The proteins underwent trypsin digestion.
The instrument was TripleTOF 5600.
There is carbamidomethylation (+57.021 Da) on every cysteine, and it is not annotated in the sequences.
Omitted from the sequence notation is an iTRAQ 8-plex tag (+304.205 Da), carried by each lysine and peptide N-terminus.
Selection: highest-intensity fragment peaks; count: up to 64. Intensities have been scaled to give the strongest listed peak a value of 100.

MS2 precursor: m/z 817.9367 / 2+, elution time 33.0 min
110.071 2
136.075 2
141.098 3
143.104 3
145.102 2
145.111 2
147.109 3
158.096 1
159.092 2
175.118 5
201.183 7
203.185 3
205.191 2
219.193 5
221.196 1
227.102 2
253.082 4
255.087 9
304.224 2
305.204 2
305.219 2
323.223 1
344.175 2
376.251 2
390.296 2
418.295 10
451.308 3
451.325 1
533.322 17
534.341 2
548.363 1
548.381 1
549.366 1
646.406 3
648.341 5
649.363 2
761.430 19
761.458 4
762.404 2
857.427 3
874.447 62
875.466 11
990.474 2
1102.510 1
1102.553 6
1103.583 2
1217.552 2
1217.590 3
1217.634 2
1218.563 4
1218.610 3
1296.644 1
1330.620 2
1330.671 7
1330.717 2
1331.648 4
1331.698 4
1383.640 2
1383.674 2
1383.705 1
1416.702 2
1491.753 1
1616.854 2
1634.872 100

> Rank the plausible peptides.
LDIDPESVTWR
Conf.: 0.99

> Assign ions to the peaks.
ion	m/z
y1	175.118
y5	648.341
y7	874.447
y9	1102.553
y10	1217.590
b1	418.295
b2	533.322
b3	646.406
b4	761.430
y2-NH3	344.175
y7-NH3	857.427
a1	390.296
precursor	1634.872
Imm-W	159.092

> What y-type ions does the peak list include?
y1, y5, y7, y9 and y10.

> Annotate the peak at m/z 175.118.
The ion y1 gives the peak at m/z 175.118; it corresponds to the last residue (R), charge 1+.

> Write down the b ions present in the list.
b1, b2, b3 and b4.

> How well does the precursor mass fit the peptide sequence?
The calculated m/z comes out at 817.9382, for an error of -1.8 ppm.